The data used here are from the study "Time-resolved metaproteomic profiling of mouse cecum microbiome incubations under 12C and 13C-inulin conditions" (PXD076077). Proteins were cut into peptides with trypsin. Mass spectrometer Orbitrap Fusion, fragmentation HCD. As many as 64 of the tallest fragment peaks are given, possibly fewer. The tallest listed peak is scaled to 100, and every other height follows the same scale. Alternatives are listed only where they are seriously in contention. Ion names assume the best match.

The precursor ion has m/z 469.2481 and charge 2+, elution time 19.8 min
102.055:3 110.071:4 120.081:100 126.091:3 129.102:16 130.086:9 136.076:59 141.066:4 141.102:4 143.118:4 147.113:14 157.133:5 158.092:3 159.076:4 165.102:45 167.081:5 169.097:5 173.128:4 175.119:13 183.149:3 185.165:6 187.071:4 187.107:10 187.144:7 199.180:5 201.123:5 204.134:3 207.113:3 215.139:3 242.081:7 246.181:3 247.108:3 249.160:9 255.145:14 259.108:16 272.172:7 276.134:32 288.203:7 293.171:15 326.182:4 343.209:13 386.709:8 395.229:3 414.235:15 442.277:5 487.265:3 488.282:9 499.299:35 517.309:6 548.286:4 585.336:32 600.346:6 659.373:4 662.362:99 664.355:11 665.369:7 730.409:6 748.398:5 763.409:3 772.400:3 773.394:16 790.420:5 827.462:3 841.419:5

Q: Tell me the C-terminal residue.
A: That is arginine (R).

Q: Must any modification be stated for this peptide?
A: Modifications to report: none.

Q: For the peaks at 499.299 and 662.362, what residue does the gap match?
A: The separation is 163.063, consistent with tyrosine (Y) at residue mass 163.063.

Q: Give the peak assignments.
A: imm(F) (120.081); imm(Y) (136.076); int. AP-CO (141.102); y(1)-NH3 (158.092); int. AP (169.097); y(1) (175.119); y(2)-NH3 (255.145); b(2)-NH3 (259.108); y(2) (272.172); b(2) (276.134); y(3)-NH3 (326.182); y(3) (343.209); y(4) (442.277); y(5) (499.299); y(6) (662.362); y(7)-NH3 (773.394); y(7) (790.420)

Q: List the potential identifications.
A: FQYGVAPR
Assignment confidence: secure, 99%